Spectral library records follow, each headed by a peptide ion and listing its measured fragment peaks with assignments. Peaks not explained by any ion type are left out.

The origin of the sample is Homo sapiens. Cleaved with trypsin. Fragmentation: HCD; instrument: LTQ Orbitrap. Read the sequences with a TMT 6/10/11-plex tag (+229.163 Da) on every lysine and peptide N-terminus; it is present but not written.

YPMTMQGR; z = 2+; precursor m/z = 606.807
112.09 5 immonium R-NH3
136.08 5 immonium Y
158.09 11 y1-NH3
175.12 18 y1
230.17 100 intact tag
312.14 2 int PMT-H2O
330.15 8 int PMT
343.17 4 y3-NH3
365.24 13 a1
393.23 13 b1
491.24 3 y4
592.29 3 y5
621.33 6 b3
722.37 10 b4
803.35 4 y7-NH3
820.38 22 y7
Conf.: 0.95

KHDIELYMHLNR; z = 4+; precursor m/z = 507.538
110.07 100 immonium H
112.09 5 immonium R-NH3
136.08 50 immonium Y
158.09 4 y1-NH3
175.12 23 y1
223.16 8 int HL-CO
230.17 23 intact tag
251.15 10 int HL
253.09 3 int HD
269.11 5 int MH
270.16 12 y4(2+)
272.14 8 y2-NH3
280.51 5 b3(3+)
289.16 9 y2
362.75 6 b2(2+)
382.19 3 int MHL
402.25 25 y3
420.26 77 b3(2+)
476.80 22 b4(2+)
522.28 4 y4-NH3
539.31 25 y4
541.32 85 b5(2+)
597.87 28 b6(2+)
670.35 13 y5
679.40 4 b7(2+)
833.41 8 y6
Conf.: 0.99

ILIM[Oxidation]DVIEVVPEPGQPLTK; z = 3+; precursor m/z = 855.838
230.17 77 intact tag
283.14 47 int PGQ
315.26 9 a1
343.25 15 b1
376.28 51 y1
456.34 22 b2
477.32 28 y2
485.30 11 y7(2+)
493.28 7 int PGQPL
509.24 9 int PEPGQ
569.42 31 b3
590.41 7 y3
687.46 100 y4
716.46 21 b4
767.49 18 b5-CH4SO
831.49 77 b5
866.55 12 b6-CH4SO
930.55 49 b6
969.59 43 y7
1043.63 11 b7
1108.68 14 b8-CH4SO
1172.68 21 b8
1195.69 29 y9
Conf.: 0.99

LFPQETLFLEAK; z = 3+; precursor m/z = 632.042
120.08 57 immonium F
187.14 2 int TL-CO
215.14 6 int TL
226.12 12 int PQ
230.17 32 intact tag
233.17 14 int LF-CO
243.13 3 int LE
258.11 2 int QE
261.16 7 int LF
315.26 7 a1
343.25 24 b1
355.16 7 int PQE
376.28 40 y1
430.29 3 y2-NH3
447.31 53 y2
456.21 3 int PQET
462.33 7 a2
490.32 100 b2
558.34 7 y3-H2O
576.36 51 y3
587.38 3 b3
687.44 5 a4
689.44 30 y4
715.43 35 b4
816.48 5 a5
836.51 17 y5
844.48 26 b5
917.53 5 a6
927.51 27 b6-H2O
945.53 22 b6
949.60 2 y6
1030.61 3 a7
1040.60 3 b7-H2O
1058.61 7 b7
Conf.: 0.99

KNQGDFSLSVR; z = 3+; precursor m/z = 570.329
112.09 7 immonium R-NH3
120.08 13 immonium F
158.09 17 y1-NH3
175.12 49 y1
230.17 100 intact tag
257.16 5 y2-NH3
294.22 6 b1(2+)
344.19 5 y3-NH3
501.29 38 b5(2+)
561.33 9 y5
564.65 5 parent-NH3(3+)
564.99 6 parent-NH3(3+) M+1
574.83 16 b6(2+)
587.43 6 b1
609.34 13 b7-H2O(2+)
618.34 29 b7(2+)
674.89 4 b8(2+)
708.40 31 y6
880.45 7 y8
984.54 4 b5-NH3
1122.55 5 y10
Conf.: 0.99